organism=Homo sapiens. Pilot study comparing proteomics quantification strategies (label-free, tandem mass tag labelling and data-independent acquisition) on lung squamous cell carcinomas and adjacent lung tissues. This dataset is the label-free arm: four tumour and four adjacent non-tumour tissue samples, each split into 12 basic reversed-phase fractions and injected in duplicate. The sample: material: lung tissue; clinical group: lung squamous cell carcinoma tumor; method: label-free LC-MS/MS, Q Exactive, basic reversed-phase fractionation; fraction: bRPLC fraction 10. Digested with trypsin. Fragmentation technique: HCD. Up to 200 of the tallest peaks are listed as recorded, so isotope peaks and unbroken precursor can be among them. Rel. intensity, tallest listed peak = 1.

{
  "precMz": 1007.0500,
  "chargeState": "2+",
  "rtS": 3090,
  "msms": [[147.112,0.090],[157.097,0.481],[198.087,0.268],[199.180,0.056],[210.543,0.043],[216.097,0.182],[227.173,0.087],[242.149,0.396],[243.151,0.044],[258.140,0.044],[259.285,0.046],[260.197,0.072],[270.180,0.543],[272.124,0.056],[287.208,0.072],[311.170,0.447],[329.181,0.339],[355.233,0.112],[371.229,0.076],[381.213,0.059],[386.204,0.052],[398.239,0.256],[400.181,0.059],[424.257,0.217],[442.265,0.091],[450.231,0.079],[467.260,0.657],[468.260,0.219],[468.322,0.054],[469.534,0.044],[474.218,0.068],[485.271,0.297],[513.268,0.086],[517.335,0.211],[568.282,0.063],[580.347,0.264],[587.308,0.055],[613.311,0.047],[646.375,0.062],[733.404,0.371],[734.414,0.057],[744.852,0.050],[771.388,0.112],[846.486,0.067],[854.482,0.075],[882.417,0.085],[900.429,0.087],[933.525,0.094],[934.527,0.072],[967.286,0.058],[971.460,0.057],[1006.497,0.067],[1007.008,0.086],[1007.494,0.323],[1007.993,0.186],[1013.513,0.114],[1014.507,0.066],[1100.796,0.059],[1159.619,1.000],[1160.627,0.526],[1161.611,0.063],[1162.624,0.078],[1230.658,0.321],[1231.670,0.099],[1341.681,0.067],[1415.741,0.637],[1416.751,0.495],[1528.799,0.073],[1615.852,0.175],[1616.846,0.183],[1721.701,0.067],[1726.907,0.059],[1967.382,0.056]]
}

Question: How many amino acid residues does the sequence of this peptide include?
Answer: The peptide has 18 residues.

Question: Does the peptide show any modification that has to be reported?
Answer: Yes, it has carbamylation on the N-terminus.

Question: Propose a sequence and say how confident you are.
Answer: {"[+43.0058]-LLQSIGQAPESISEKELK": "high, 99%"}

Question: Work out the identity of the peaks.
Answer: 1159.619 = y10, 467.260 = b4-18, 1415.741 = y13, 270.180 = b2, 1160.627 = y10 isotope, 1416.751 = y13 isotope, 157.097 = b1, 311.170 = int. LQS-18, 242.149 = int. LQ, 733.404 = y6, 329.181 = int. LQS, 1230.658 = y11, 485.271 = b4, 198.087 = int. QS-18, 580.347 = b5-18, 398.239 = b3, 468.260 = b4-18 isotope, 517.335 = y4, 1616.846 = y15 isotope, 216.097 = int. QS, 1615.852 = y15, 1231.670 = y11 isotope, 933.525 = y8, 442.265 = int. LQSI, 147.112 = y1, 371.229 = y3-18, 854.482 = b8, 934.527 = y8 isotope, 260.197 = y2, 474.218 = int. SEKE, 846.486 = y7, 1341.681 = y12-17, 646.375 = y5, 381.213 = b3-17, 386.204 = int. QSIG, 243.151 = int. LQ isotope

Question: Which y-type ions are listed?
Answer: y1, y2, y4, y5, y6, y7, y8, y10, y11, y13 and y15.

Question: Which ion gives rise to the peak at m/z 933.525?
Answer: The peak at m/z 933.525 is assigned to y8, which represents the last 8 residues (SISEKELK), charge 1+.